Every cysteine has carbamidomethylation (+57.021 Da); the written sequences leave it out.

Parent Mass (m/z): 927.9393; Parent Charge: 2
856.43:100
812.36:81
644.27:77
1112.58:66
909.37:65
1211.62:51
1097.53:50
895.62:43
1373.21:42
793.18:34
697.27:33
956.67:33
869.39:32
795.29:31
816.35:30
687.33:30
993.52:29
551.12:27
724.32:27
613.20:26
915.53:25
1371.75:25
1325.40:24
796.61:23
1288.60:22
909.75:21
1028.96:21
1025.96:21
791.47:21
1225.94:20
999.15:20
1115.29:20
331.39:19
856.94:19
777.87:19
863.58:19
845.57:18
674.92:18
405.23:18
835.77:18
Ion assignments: 644.27 is y5+; 856.43 is y7+; 1112.58 is y9+; 835.77 is y14++; 1211.62 is b11+
Assignment: AIDLSQDQKPDNPEER
Estimated confidence: strong, 90%
Runners-up: none
Modifications: none
Precursor mass error: -6.2 ppm
Bonds covered: 4 of 15
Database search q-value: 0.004
Species: Prymnesium parvum

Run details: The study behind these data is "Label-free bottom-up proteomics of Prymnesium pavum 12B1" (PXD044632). Source organism: Prymnesium parvum. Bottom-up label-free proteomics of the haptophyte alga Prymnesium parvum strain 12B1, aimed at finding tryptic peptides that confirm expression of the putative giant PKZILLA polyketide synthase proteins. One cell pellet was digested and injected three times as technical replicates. Recorded for this sample: strain: 12B1; material: lyophilized cell pellet; extract: tryptic peptides (urea/SDS lysate). For digestion, trypsin was used. The instrument in this experiment was Orbitrap Fusion; ions were fragmented by CID. Low-resolution MS/MS; allow 0.5 m/z on fragment masses.